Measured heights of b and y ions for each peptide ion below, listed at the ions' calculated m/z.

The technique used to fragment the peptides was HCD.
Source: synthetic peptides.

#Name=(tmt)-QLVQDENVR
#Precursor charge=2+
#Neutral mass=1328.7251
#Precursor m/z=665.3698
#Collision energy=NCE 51
Peak m/z, Height, assignment
175.119, 79, y1
274.187, 9, y2
358.229, 100, b1
388.230, 15, y3
471.313, 69, b2
517.273, 24, y4
570.381, 26, b3
632.300, 3, y5
698.440, 6, b4
760.358, 2, y6
813.467, 15, b5
859.427, 2, y7
942.509, 1, b6
972.511, 1, y8
$$$$

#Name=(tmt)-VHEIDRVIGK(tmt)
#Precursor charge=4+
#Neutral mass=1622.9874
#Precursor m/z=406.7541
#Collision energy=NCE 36
Peak m/z, Height, assignment
233.652, 32, b2^2
298.174, 17, b3^2
327.189, 8, b6^3
329.239, 77, b1
354.716, 3, b4^2
376.276, 100, y1
401.279, 30, y5^2
412.229, 7, b5^2
432.593, 7, y9^3
433.297, 57, y2
458.793, 29, y6^2
466.298, 45, b2
490.280, 10, b6^2
515.335, 55, y7^2
546.381, 35, y3
579.856, 53, y8^2
595.340, 13, b3
596.356, 10, b8^2
624.867, 5, b9^2
645.450, 16, y4
$$$$

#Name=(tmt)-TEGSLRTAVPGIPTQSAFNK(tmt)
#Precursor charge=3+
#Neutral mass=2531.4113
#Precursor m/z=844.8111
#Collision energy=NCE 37
Peak m/z, Height, assignment
319.197, 2, y3^2
331.218, 14, b1
376.276, 61, y1
437.253, 13, b6^2
460.260, 18, b2
462.261, 5, y6^2
487.777, 6, b7^2
490.319, 68, y2
512.785, 2, y7^2
517.282, 3, b3
523.296, 26, b8^2
561.311, 32, y8^2
572.830, 38, b9^2
604.314, 12, b4
617.853, 2, y9^2
621.356, 11, b10^2
637.387, 71, y3
649.867, 100, b11^2
694.890, 9, y11^2
706.409, 62, b12^2
708.424, 41, y4
717.398, 10, b5
754.935, 8, b13^2
795.456, 67, y5
805.459, 12, b14^2
830.467, 13, y14^2
869.488, 12, b15^2
873.499, 4, b6
908.518, 2, y15^2
913.004, 11, b16^2
923.515, 19, y6
948.523, 8, b17^2
974.547, 2, b7
1008.576, 3, y17^2
1022.057, 4, b18^2
1024.562, 16, y7
1037.086, 6, y18^2
1045.584, 6, b8
1079.079, 5, b19^2
1101.608, 4, y19^2
1121.615, 60, y8
1144.652, 21, b9
1234.699, 2, y9
1291.721, 3, y10
1298.727, 15, b11
1388.774, 13, y11
1411.811, 21, b12
$$$$

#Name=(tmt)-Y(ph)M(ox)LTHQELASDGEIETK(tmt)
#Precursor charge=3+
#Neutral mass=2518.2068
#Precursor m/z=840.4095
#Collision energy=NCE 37
Peak m/z, Height, assignment
376.276, 55, y1
473.200, 15, b1
477.323, 71, y2
486.217, 35, b5^2
550.246, 54, b6^2
606.366, 71, y3
614.767, 100, b7^2
620.235, 8, b2
671.309, 32, b8^2
706.828, 10, b9^2
719.450, 43, y4
733.319, 13, b3
807.857, 4, b11^2
834.367, 17, b4
836.368, 5, b12^2
843.431, 6, y13^2
848.493, 12, y5
905.514, 49, y6
971.426, 14, b5
1020.541, 20, y7
1107.573, 37, y8
1178.610, 34, y9
1291.694, 10, y10
1420.737, 9, y11
$$$$

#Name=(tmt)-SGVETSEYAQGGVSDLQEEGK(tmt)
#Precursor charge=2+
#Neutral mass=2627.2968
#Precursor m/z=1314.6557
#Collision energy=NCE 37
Peak m/z, Height, assignment
317.202, 26, b1
374.224, 36, b2
376.276, 33, y1
433.297, 100, y2
473.292, 41, b3
562.340, 56, y3
602.335, 68, b4
691.382, 46, y4
703.382, 31, b5
790.414, 32, b6
819.441, 32, y5
919.457, 97, b7
932.525, 78, y6
1047.552, 19, y7
1082.520, 59, b8
1134.584, 35, y8
1153.557, 31, b9
1281.616, 21, b10
1347.695, 16, y11
$$$$

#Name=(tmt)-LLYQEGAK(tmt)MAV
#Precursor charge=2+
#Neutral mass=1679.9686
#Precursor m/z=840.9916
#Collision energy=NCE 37
Peak m/z, Height, assignment
343.254, 100, b1
456.338, 72, b2
619.402, 35, b3
677.422, 17, y4
681.413, 45, b8^2
746.934, 32, b9^2
747.460, 37, b4
748.459, 15, y5
782.452, 19, b10^2
805.480, 33, y6
876.503, 23, b5
933.524, 11, b6
934.523, 25, y7
1004.561, 14, b7
1062.582, 17, y8
1225.645, 27, y9
1338.729, 19, y10
$$$$

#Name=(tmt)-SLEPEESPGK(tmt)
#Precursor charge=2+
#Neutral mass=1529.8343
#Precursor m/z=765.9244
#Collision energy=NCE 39
Peak m/z, Height, assignment
317.202, 65, b1
376.276, 26, y1
430.286, 47, b2
433.297, 7, y2
486.764, 2, y7^2
530.350, 95, y3
559.329, 100, b3
617.382, 38, y4
656.382, 4, b4
746.425, 13, y5
785.424, 13, b5
875.467, 4, y6
914.467, 13, b6
972.520, 44, y7
1001.499, 9, b7
1101.562, 3, y8
1214.647, 1, y9
$$$$

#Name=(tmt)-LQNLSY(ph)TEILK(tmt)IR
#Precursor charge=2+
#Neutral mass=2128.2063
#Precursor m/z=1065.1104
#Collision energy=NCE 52
Peak m/z, Height, assignment
175.119, 42, y1
288.203, 10, y2
343.254, 100, b1
471.313, 51, b2
585.356, 35, b3
645.461, 4, y3
698.440, 10, b4
758.545, 3, y4
785.472, 8, b5
871.629, 3, y5
$$$$

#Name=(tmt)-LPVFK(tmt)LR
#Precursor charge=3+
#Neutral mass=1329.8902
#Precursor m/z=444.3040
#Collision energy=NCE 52
Peak m/z, Height, assignment
175.119, 53, y1
288.203, 7, y2
343.254, 100, b1
440.307, 12, b2
494.829, 3, y6^2
539.375, 12, b3
686.444, 1, b4
792.529, 1, y4
891.598, 1, y5
988.651, 1, y6
$$$$

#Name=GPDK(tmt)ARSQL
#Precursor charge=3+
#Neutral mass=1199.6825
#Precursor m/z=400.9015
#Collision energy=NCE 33
Peak m/z, Height, assignment
132.102, 16, y1
155.081, 20, b2
270.108, 19, b3
314.187, 11, b4^2
427.756, 13, b6^2
466.298, 27, y6^2
471.272, 12, b7^2
503.294, 9, y4
523.811, 100, y7^2
535.301, 40, b8^2
572.338, 7, y8^2
574.331, 34, y5
$$$$

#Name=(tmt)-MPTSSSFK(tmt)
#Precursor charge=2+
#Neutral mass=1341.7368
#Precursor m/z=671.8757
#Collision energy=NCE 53
Peak m/z, Height, assignment
361.211, 100, b1
376.276, 79, y1
458.263, 7, b2
523.344, 35, y2
559.311, 9, b3
610.376, 22, y3
646.343, 7, b4
697.408, 10, y4
733.375, 4, b5
784.440, 14, y5
885.488, 8, y6
982.541, 6, y7
$$$$

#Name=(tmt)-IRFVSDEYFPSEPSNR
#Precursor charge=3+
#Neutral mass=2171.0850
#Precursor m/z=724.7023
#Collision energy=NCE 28
Peak m/z, Height, assignment
175.119, 6, y1
393.691, 50, y7^2
416.766, 2, b5^2
467.225, 15, y8^2
473.247, 48, y4
474.279, 82, b6^2
538.801, 38, b7^2
602.289, 6, y5
620.332, 64, b8^2
689.321, 15, y6
693.866, 100, b9^2
742.393, 3, b10^2
785.909, 5, b11^2
786.374, 89, y7
850.430, 24, b12^2
933.442, 11, y8
947.551, 3, b6
999.494, 2, b15^2
1076.594, 5, b7
1096.506, 5, y9
1225.548, 11, y10
1239.657, 9, b8
1386.725, 8, b9
$$$$

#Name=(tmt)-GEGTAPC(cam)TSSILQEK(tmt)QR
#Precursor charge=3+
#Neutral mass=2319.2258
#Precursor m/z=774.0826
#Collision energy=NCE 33
Peak m/z, Height, assignment
175.119, 17, y1
287.192, 8, b1
303.178, 4, y2
330.721, 8, y3^2
395.243, 2, y4^2
416.234, 17, b2
459.272, 2, y5^2
473.256, 12, b3
515.814, 4, y6^2
572.356, 2, y7^2
574.303, 48, b4
615.872, 3, y8^2
645.341, 100, b5
659.388, 3, y9^2
660.435, 9, y3
709.912, 3, y10^2
742.393, 2, b6
789.478, 7, y4
789.927, 3, y11^2
838.454, 18, y12^2
873.972, 4, y13^2
902.424, 8, b7
917.537, 13, y5
924.496, 2, y14^2
953.007, 3, y15^2
1003.472, 4, b8
1009.535, 1, b15^2
1017.528, 1, y16^2
1030.621, 19, y6
1073.564, 7, b16^2
1090.504, 3, b9
1143.705, 6, y7
1177.536, 7, b10
1230.737, 9, y8
1290.620, 3, b11
1317.769, 8, y9
1403.704, 3, b12
1418.816, 7, y10
1531.762, 1, b13
1578.847, 4, y11
1675.900, 14, y12
1746.937, 2, y13
$$$$